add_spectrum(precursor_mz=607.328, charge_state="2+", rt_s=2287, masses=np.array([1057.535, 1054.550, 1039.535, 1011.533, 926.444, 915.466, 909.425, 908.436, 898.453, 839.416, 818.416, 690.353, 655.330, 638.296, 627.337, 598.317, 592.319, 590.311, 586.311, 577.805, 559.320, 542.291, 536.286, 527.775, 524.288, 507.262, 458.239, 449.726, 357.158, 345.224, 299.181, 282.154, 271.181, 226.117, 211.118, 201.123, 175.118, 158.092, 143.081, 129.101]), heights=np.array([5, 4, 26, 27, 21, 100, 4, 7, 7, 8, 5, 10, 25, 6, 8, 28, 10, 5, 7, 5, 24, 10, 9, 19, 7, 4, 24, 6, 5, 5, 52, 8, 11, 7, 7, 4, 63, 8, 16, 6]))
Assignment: AARPQMPSSLR
Match confidence: secure, 99%
Lower-ranked matches: n/a
PTMs: none
Elemental formula: C50H88N18O15S
Explained intensity: 90%
Backbone bonds with an ion: 8 of 10
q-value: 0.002
Precursor neutral mass: 1212.641 Da
Termini: one end was not made by the enzyme
Order not shown by the fragments: P7-S8
Annotation:
  143.081 b2
  158.092 y1-NH3
  175.118 y1
  201.123 internal-SL
  226.117 internal-PQ
  282.154 b3-NH3
  299.181 b3
  357.158 internal-PQM
  449.726 y8-NH3++
  458.239 y8++
  507.262 b5-NH3
  524.288 b5
  527.775 y9-NH3++
  536.286 y9++
  542.291 y5-NH3
  559.320 y5
  598.317 precursor-H2O++
  627.337 a6
  638.296 b6-NH3
  655.330 b6
  690.353 y6
  818.416 y7
  839.416 b8
  898.453 a9
  908.436 b9-H2O
  909.425 b9-NH3
  915.466 y8
  926.444 b9
  1011.533 a10
  1039.535 b10
  1054.550 y9-NH3

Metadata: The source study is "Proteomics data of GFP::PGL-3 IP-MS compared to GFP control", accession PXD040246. Species sampled: Caenorhabditis elegans. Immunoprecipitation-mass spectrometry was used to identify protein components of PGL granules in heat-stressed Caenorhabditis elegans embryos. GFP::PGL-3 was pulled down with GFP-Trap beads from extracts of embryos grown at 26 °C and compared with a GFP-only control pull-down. Recorded for this sample: material: embryos; treatment: heat stress (26 °C); extract: GFP-Trap immunoprecipitation. Enzymatic digestion was performed using trypsin. Tandem mass spectra were obtained on Orbitrap Exploris 480 by means of HCD fragmentation.